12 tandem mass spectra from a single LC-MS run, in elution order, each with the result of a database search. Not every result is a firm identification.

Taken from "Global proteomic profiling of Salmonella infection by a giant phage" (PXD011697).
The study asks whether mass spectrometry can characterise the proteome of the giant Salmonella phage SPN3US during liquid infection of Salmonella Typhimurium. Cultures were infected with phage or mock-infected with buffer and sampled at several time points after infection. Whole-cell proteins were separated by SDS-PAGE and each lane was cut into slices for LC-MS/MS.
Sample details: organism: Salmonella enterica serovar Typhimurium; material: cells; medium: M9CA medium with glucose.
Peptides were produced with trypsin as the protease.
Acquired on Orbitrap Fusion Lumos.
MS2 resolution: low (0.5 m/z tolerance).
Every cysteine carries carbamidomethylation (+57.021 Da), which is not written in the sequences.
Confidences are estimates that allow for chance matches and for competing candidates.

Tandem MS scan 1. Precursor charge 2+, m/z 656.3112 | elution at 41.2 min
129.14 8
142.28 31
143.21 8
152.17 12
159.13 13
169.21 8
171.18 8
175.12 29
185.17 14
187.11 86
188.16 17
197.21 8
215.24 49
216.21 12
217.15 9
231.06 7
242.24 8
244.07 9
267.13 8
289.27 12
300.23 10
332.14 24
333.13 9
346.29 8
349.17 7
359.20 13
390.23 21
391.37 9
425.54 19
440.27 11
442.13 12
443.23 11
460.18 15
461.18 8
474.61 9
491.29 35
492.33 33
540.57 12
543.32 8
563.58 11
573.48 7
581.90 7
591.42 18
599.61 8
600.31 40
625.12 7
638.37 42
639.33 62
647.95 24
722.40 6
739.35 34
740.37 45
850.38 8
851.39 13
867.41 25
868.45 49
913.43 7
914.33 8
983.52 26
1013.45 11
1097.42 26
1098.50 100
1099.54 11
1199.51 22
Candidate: ITNDQ[Deamidated]TFTTNR, favoured or ITNDQTFTTN[Deamidated]R, outside chance
The fragments leave the site open.
Ions assigned for the leading candidate: 187.11 a2 | 215.24 b2 | 868.45 y7 | 638.37 y5 | 491.29 y4 | 739.35 y6 | 175.12 y1 | 1097.42 y9 | 983.52 y8 | 390.23 y3 | 851.39 y7-NH3 | 289.27 y2 | 850.38 y7-H2O | 197.21 b2-H2O | 722.40 y6-NH3

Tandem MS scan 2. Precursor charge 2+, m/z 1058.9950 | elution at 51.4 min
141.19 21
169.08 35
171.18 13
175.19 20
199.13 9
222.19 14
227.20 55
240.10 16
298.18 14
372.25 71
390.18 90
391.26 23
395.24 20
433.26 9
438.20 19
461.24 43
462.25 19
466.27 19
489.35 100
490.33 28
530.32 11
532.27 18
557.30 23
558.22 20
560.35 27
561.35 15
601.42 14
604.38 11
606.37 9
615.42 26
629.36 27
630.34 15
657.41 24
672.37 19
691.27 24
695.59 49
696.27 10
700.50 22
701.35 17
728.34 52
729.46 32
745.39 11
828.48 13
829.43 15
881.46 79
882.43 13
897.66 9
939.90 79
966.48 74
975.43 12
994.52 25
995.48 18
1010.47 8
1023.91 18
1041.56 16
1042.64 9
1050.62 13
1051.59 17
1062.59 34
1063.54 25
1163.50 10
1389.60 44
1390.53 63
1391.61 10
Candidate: APAPEYVPETPHHSDWQR, secure
Ions assigned: 489.35 y3 | 939.90 y15^2 | 728.34 b7 | 695.59 y11^2 | 1389.60 y11 | 169.08 b2 | 1062.59 y8 | 490.33 y3 M+1 | 629.36 b6 | 1063.54 y8 M+1 | 691.27 y5 | 141.19 a2 | 175.19 y1 | 438.20 a5 | 466.27 b5 | 240.10 b3 | 630.34 b6 M+1 | 222.19 b3-H2O | 828.48 y6 | 604.38 y4 | 1163.50 y9

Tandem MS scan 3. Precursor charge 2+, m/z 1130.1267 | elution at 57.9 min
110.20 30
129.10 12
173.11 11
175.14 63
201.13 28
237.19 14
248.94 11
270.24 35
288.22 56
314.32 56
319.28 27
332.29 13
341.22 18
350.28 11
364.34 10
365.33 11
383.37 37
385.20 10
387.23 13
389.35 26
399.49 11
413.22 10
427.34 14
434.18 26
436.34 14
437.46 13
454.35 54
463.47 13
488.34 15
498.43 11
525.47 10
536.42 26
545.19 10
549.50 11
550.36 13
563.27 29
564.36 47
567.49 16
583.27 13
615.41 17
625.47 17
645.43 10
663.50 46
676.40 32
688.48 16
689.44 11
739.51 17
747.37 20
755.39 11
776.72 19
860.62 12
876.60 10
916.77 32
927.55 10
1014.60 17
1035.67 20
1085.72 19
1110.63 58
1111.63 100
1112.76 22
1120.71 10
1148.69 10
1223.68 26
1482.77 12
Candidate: TVLIHVLGSDIPHHNHTVLR at M+1, secure
Ions assigned: 175.14 y1 | 1110.63 y9 | 288.22 y2 | 314.32 b3 | 564.36 b5 | 663.50 b6 | 270.24 y2-H2O | 916.77 y16^2 | 110.20 imm. H | 201.13 b2 | 1223.68 y10 | 536.42 a5 | 1035.67 b10 | 625.47 y5 | 739.51 y6 | 488.34 y4 | 427.34 b4 | 387.23 y3 | 1482.77 y13 | 173.11 a2 | 876.60 y7 | 1148.69 b11 | 645.43 b6-H2O

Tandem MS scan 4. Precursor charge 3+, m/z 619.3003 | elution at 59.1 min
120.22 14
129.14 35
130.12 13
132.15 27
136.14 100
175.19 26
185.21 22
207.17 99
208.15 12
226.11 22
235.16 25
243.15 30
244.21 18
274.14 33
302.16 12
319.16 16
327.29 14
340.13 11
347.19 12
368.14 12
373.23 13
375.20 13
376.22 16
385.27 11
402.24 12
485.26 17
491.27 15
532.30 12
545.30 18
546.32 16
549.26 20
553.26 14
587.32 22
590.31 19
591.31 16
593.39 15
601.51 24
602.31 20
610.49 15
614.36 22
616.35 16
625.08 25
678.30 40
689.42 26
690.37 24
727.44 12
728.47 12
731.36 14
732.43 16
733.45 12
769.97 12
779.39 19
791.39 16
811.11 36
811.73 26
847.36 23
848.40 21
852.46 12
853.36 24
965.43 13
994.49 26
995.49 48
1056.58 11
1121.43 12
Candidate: AYSDAVKDDVLEM[Oxidation]NIR at M+1, secure
Ions assigned: 136.14 imm. Y | 207.17 a2 | 678.30 y5 | 811.11 y14^2 | 175.19 y1 | 625.08 y10^2 | 235.16 b2 | 549.26 y4 | 791.39 y6 | 965.43 b9 | 402.24 y3 | 727.44 b13^2 | 532.30 y4-NH3 | 385.27 y3-NH3

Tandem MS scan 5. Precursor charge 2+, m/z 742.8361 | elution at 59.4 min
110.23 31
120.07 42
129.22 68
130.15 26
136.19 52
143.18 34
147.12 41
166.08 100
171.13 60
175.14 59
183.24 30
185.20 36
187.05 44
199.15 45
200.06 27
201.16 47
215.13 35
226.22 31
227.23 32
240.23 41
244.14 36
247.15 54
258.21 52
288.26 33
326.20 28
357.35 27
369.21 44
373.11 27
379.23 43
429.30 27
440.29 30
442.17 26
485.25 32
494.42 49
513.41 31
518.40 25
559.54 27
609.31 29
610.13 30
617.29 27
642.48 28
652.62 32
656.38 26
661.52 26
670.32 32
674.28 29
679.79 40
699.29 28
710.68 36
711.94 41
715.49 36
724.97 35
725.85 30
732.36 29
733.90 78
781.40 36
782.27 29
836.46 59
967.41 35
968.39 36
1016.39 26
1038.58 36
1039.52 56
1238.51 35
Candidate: VM[Oxidation]AQAWTADDFGR at M+1, secure
Ions assigned: 175.14 y1 | 247.15 b2 | 494.42 y4 | 379.23 y3 | 120.07 imm. F | 781.40 y7 | 1038.58 y9 | 967.41 y8 | 609.31 y5 | 429.30 b4-NH3

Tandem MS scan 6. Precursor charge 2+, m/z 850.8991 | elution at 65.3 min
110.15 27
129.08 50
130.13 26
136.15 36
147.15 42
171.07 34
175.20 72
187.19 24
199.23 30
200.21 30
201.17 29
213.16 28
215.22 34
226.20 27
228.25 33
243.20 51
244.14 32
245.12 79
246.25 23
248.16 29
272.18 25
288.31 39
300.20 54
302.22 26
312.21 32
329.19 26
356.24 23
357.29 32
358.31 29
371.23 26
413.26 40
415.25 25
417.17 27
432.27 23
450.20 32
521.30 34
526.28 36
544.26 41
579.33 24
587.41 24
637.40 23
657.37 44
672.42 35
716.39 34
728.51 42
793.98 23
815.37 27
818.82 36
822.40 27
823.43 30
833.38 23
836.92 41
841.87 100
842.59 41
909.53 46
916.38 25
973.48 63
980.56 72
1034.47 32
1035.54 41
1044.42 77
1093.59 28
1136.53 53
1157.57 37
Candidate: N[Deamidated]EIGELAGTVEHM[Oxidation]QR, probable
Ions assigned: 841.87 precursor-H2O^2 | 245.12 b2 | 1044.42 y9 | 175.20 y1 | 973.48 y8 | 657.37 b6 | 728.51 b7 | 544.26 b5 | 1157.57 y10 | 526.28 b5-H2O | 672.42 y12^2 | 716.39 y5 | 450.20 y3 | 110.15 imm. H | 815.37 y6 | 916.38 y7 | 415.25 b4 | 579.33 y10^2 | 587.41 y4 | 432.27 y3-H2O

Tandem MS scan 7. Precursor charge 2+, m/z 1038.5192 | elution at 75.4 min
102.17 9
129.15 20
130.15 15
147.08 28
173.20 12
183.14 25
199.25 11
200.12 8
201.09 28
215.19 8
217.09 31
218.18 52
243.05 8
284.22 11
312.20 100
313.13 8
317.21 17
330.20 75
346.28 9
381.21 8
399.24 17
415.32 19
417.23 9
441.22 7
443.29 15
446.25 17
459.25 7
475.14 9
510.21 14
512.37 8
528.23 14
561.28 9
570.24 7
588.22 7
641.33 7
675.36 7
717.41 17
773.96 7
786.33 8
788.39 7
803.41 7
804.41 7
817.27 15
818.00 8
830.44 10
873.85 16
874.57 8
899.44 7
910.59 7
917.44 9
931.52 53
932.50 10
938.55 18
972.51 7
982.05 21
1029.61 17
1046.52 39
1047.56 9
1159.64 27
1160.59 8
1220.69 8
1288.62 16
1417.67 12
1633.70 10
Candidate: ISELSEEQ[Deamidated]IDTLRDEVAK, secure
Ions assigned: 312.20 b3-H2O | 330.20 b3 | 931.52 y8 | 218.18 y2 | 1046.52 y9 | 201.09 b2 | 147.08 y1 | 1159.64 y10 | 183.14 b2-H2O | 982.05 y17^2 | 129.15 y1-H2O | 415.32 a4 | 938.55 y16^2 | 1029.61 precursor-H2O^2 | 317.21 y3 | 717.41 y6 | 446.25 y4 | 873.85 y15^2 | 1288.62 y11 | 443.29 b4 | 1417.67 y12 | 173.20 a2 | 1633.70 y14 | 932.50 y8 M+1 | 830.44 y7 | 917.44 b8 | 1047.56 y9 M+1 | 561.28 y5 | 512.37 b5-H2O | 1160.59 y10 M+1 | 899.44 b8-H2O | 773.96 y13^2 | 788.39 b7 | 641.33 b6-H2O

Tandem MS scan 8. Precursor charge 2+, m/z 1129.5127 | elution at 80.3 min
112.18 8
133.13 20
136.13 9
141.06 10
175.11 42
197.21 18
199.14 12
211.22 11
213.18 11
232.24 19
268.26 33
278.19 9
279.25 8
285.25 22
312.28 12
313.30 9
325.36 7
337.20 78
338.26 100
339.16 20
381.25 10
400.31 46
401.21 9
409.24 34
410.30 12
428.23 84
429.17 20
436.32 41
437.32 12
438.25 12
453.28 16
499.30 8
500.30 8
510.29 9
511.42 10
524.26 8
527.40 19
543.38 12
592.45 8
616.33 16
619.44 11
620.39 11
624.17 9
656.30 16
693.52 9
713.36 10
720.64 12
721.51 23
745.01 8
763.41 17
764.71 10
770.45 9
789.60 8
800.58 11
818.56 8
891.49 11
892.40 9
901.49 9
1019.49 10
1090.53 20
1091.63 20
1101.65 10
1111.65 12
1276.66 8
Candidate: [Delta:H(2)C(2)]-IGACVEGGPDSVAQQFYDYR, probable
Ions assigned: 338.26 y2 | 428.23 b4 | 400.31 a4 | 175.11 y1 | 268.26 b3 | 429.17 b4 M+1 | 1090.53 y8 | 527.40 b5 | 197.21 b2 | 763.41 y5 | 453.28 y3 | 656.30 b6 | 616.33 y4 | 891.49 y6 | 713.36 b7 | 1019.49 y7 | 770.45 b8 | 136.13 imm. Y | 112.18 a1 | 745.01 y12^2 | 499.30 a5 | 1276.66 y10

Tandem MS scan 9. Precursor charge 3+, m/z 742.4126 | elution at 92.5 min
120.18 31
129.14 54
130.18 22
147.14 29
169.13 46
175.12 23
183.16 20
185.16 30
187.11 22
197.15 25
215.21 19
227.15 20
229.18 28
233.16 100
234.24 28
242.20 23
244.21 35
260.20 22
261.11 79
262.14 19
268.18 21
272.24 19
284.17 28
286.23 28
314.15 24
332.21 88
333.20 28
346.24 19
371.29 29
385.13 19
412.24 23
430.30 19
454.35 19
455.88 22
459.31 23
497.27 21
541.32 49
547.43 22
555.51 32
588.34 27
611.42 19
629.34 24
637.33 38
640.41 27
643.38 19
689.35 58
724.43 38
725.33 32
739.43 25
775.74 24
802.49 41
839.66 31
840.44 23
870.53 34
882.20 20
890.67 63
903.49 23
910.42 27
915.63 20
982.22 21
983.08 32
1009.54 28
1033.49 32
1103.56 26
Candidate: VKKGDPNIGVIAETLTELGNR at M+1, probable
Ions assigned: 689.35 y6 | 802.49 y7 | 588.34 y5 | 1103.56 y10 | 739.43 b7 | 459.31 y4 | 903.49 y8 | 175.12 y1 | 346.24 y3

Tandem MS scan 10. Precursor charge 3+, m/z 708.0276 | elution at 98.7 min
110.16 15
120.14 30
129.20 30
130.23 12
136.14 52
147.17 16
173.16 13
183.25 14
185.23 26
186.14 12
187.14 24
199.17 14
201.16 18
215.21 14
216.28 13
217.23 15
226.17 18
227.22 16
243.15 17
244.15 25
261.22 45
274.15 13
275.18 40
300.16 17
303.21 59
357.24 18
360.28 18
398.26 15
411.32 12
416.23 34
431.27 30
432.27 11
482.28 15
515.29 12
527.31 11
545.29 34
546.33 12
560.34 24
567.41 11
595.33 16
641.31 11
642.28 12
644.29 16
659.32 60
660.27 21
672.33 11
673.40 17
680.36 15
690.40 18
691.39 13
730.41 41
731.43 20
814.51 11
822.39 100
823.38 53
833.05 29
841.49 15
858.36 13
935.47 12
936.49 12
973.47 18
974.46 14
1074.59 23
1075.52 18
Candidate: [Delta:H(2)C(2)]-EFLENYLLTDQGLEAVNK, probable
Ions assigned: 822.39 b6 | 659.32 b5 | 303.21 b2 | 823.38 b6 M+1 | 136.14 imm. Y | 261.22 y2 | 730.41 y7 | 275.18 a2 | 416.23 b3 | 545.29 b4 | 129.20 y1-H2O | 120.14 imm. F | 431.27 y4 | 244.15 y2-NH3 | 560.34 y5 | 1074.59 y10 | 660.27 b5 M+1 | 731.43 y7 M+1 | 360.28 y3 | 1075.52 y10 M+1 | 973.47 y9 | 243.15 y2-H2O | 673.40 y6 | 147.17 y1 | 398.26 b3-H2O | 841.49 y8-NH3 | 974.46 y9 M+1 | 858.36 y8 | 935.47 b7 | 546.33 b4 M+1 | 527.31 b4-H2O | 432.27 y4 M+1 | 641.31 b5-H2O

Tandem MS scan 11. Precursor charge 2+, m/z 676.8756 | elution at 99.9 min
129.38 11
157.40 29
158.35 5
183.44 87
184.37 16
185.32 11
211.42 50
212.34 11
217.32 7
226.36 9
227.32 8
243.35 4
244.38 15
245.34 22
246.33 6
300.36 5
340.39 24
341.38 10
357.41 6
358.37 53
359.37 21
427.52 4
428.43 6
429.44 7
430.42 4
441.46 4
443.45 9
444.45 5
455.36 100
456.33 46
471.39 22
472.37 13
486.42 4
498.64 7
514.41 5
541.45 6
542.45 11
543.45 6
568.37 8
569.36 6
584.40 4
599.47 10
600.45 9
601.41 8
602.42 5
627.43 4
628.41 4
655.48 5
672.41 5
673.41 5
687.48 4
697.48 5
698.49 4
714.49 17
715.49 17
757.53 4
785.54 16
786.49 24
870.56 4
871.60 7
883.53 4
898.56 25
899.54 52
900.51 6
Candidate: no confident match

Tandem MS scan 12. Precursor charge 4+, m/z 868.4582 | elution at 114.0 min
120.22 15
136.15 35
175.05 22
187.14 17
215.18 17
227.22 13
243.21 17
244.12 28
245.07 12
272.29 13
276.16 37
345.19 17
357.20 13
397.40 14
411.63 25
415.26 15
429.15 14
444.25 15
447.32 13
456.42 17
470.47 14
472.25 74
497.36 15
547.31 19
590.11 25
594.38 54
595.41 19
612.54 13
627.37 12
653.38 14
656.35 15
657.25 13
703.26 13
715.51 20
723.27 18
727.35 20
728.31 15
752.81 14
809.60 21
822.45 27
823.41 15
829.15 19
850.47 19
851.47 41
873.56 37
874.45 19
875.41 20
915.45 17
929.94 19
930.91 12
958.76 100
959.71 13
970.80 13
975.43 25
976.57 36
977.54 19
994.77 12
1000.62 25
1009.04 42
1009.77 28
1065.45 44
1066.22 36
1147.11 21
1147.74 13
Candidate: M[Oxidation]QPVPPGVAGDLYLTGIQLAQGYLGRPDLTASR, secure
Ions assigned: 958.76 y18^2 | 472.25 b4 | 1065.45 b11 or y20^2 | 1009.04 y19^2 | 873.56 y16^2 | 276.16 b2 | 136.15 imm. Y | 244.12 y2-H2O | 822.45 b8 | 175.05 y1 | 809.60 y15^2 | 1147.11 y21^2 | 547.31 y5 | 345.19 a3 | 915.45 y8 | 823.41 b8 M+1 | 444.25 a4 | 653.38 y12^2